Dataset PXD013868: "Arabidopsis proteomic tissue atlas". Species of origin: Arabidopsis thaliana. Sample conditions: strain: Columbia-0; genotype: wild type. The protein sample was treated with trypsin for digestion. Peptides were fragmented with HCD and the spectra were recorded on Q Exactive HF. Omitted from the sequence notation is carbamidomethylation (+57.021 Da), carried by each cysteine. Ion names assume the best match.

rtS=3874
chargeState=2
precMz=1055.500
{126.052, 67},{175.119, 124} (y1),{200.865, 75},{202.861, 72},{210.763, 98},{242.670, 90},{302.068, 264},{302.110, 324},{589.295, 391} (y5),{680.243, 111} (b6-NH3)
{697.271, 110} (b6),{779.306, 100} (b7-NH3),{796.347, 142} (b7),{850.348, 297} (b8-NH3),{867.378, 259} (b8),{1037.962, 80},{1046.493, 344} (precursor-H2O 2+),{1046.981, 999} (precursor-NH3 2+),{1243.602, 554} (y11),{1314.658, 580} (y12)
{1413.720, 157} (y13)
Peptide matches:
1. QCAEAHVAPSIIEDGEIDR: 90%
Monoisotopic mass: 2108.9797 Da | Share of listed intensity explained: 80% | Backbone bonds with an ion: 5 of 18 | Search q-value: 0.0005 | Neutral mass: 2108.985 Da | Stretches of unproven order: Q1-H6, P9-D14, G15-D18